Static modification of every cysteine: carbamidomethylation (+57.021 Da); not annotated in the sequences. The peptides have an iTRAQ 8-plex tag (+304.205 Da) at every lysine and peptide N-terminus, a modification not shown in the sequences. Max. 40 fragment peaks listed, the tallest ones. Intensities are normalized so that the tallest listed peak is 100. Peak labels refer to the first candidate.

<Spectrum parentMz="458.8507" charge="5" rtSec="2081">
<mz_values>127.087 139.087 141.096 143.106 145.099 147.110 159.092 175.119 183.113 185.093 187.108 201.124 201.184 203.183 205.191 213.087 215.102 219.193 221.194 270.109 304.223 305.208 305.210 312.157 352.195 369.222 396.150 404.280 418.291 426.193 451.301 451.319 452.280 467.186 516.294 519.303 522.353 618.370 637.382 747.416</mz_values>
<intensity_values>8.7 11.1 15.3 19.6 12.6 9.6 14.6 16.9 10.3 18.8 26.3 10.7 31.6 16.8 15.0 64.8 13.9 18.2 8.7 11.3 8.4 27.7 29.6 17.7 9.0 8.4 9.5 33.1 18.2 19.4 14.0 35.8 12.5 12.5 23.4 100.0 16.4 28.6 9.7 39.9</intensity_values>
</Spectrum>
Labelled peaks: y1+ +K (451.32), y2+ +A (522.35), y3+ +D (637.38), b1+ +V (404.28), b2+ +D (519.30), b3+ +V (618.37), b4+ +E (747.42), int(DGP) (270.11), int(VPD) (312.16), whole tag (305.21)
Interpretation: VDVEVPDVNIDGPDAK
ID confidence: highly likely, 90%
Alternatives: none
PTMs: only the fixed ones | Molecular formula: C86[13C]14H164N24[15N]2O34 | Explained intensity: 39% | Backbone bonds with an ion: 7 of 15 | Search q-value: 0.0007 | Organism: Felis catus | Order taken from the database: V5-P13

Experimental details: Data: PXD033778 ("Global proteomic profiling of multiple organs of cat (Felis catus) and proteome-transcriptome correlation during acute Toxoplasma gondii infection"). This one is from Felis catus. Sample conditions: time: 7 days post-infection. Proteolytic enzyme: trypsin. The data come from TripleTOF 5600.